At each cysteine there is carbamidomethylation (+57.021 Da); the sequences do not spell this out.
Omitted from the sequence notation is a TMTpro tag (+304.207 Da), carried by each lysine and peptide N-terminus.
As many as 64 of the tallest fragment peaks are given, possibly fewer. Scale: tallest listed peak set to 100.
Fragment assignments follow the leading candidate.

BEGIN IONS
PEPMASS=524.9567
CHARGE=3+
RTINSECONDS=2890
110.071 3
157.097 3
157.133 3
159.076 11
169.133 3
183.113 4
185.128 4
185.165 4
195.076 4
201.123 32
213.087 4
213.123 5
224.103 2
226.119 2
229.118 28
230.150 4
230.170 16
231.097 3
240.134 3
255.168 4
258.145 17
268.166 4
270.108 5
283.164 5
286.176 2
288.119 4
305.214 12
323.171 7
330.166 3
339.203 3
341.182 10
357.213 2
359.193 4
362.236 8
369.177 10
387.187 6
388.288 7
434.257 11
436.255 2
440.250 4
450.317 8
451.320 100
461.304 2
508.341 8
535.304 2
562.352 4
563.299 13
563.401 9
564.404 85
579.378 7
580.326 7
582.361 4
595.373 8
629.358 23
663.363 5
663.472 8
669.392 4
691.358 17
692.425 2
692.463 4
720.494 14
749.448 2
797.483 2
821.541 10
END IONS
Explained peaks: y1 = 451.320, b3 = 691.358, b2 = 563.299, whole tag = 305.214, b1 = 434.257, a3 = 663.363, y2 = 582.361, y3 = 669.392, a2 = 535.304
Suggested sequence: EEQVNSMK (prob. 99%)
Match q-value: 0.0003 | Order taken from the database: V4-N5

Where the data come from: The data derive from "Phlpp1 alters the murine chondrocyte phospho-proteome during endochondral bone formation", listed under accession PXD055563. The origin of the sample is Mus musculus. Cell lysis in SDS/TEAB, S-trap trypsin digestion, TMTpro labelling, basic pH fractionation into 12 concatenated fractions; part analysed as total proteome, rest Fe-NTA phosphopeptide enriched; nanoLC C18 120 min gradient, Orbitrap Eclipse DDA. Sample details: material: chondrocytes; extract: total protein (unenriched); fraction: 08. Proteins were digested with trypsin.